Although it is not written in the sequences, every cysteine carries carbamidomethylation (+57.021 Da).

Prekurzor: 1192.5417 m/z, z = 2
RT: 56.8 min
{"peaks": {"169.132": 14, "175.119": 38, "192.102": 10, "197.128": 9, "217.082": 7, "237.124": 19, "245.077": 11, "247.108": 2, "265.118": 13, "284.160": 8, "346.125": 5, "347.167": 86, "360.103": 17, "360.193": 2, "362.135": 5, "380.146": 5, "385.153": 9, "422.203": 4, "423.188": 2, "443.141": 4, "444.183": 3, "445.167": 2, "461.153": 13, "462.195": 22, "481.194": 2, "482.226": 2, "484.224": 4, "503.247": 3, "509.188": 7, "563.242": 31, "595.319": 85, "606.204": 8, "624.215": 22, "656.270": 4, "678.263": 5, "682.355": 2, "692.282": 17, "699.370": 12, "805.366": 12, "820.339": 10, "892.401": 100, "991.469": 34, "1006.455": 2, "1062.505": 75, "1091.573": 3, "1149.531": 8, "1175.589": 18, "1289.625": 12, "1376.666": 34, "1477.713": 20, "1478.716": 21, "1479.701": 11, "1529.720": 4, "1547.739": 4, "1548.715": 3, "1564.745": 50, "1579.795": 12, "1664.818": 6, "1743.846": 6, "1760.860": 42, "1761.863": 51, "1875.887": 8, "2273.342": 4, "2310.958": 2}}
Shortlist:
- YTDEDPVSTSNIAVSLETN[Deamidated]GDR, high, 99%
Modifications: deamidation on N19; Formula: C98H154N26O43; Precursor mass error: +1.1 ppm; Share of listed intensity explained: 80%; Backbone bonds with an ion: 18 of 21; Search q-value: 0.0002; Precursor neutral mass: 2383.069 Da; Residues the ladder does not order: Y1-T2, P6-V7, G20-D21
Explained peaks:
169.132	int. PV-CO
175.119	y1
197.128	int. PV
217.082	int. TD
237.124	a2
245.077	int. DE
247.108	b2-H2O
265.118	b2
284.160	int. PVS
346.125	int. TDE
347.167	y3
360.103	int. DED
362.135	b3-H2O
380.146	b3
444.183	y4-H2O
445.167	y4-NH3
461.153	int. TDED
462.195	y4
481.194	a4
509.188	b4
563.242	y5
606.204	b5-H2O
624.215	b5
692.282	y6
805.366	y7
820.339	b7
892.401	y8
991.469	y9
1062.505	y10
1175.589	y11
1289.625	y12
1376.666	y13
1477.713	y14
1478.716	y14 iso1
1564.745	y15
1743.846	y17-NH3
1760.860	y17
1761.863	y17 iso1
1875.887	y18

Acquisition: Species: Schistosoma mansoni. The sample: material: esophageal fragment; time: adult, 45 days after mouse infection. Proteins were proteolysed with trypsin.